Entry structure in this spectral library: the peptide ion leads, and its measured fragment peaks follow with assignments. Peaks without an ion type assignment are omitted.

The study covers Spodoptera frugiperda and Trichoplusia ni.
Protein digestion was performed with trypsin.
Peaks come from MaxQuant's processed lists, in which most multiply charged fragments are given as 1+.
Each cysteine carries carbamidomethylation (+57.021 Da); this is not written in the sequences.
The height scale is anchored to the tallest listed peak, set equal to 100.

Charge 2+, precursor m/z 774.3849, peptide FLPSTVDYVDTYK
* 120.081,"42" "F immonium"
* 129.103,"18" "y1-H2O"
* 130.087,"14" "y1-NH3"
* 136.075,"22" "Y immonium"
* 147.113,"46" "y1"
* 185.091,"11" "int. PS"
* 233.165,"45" "a2"
* 261.158,"14" "b2"
* 788.377,"23" "y6"
* 903.413,"32" "y7"
* 1002.475,"46" "y8"
* 1103.535,"20" "y9"
* 1190.552,"99" "y10"
* 1287.615,"100" "y11"
Match confidence: high

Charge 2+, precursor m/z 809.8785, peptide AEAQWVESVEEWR
* 159.092,"5" "W immonium"
* 173.092,"11" "a2"
* 175.119,"6" "y1"
* 183.077,"4" "b2-H2O"
* 200.103,"12" "int. AQ"
* 201.087,"30" "b2"
* 229.120,"1" "int. VE"
* 272.124,"11" "b3"
* 287.153,"2" "int. QW-CO"
* 311.136,"2" "int. EAQ-H2O"
* 315.147,"2" "int. QW"
* 329.147,"4" "int. EAQ"
* 344.173,"3" "y2-NH3"
* 361.199,"17" "y2"
* 372.189,"1" "a4"
* 386.182,"4" "int. AQW"
* 400.184,"8" "b4"
* 490.241,"9" "y3"
* 558.269,"4" "a5"
* 586.264,"8" "b5"
* 619.285,"12" "y4"
* 685.334,"3" "b6"
* 718.352,"10" "y5"
* 787.377,"1" "y6-H2O"
* 788.359,"1" "y6-NH3"
* 805.385,"38" "y6"
* 916.422,"8" "y7-H2O"
* 934.427,"80" "y7"
* 1015.480,"2" "y8-H2O"
* 1033.496,"86" "y8"
* 1201.564,"2" "y9-H2O"
* 1219.575,"100" "y9"
* 1329.619,"9" "y10-H2O"
* 1418.672,"10" "y11"
Match confidence: high

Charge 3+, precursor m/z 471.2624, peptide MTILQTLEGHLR
* 175.119,"12" "y1"
* 187.144,"30" "int. TI-CO"
* 205.100,"12" "a2"
* 215.084,"10" "b2-H2O"
* 215.140,"12" "int. TI"
* 233.095,"7" "b2"
* 242.151,"12" "int. LQ"
* 328.171,"10" "b3-H2O"
* 482.285,"29" "y4"
* 611.327,"34" "y5"
* 724.405,"48" "y6"
* 825.461,"100" "y7"
* 935.499,"22" "y8-H2O"
* 953.514,"28" "y8"
* 1066.610,"10" "y9"
Match confidence: high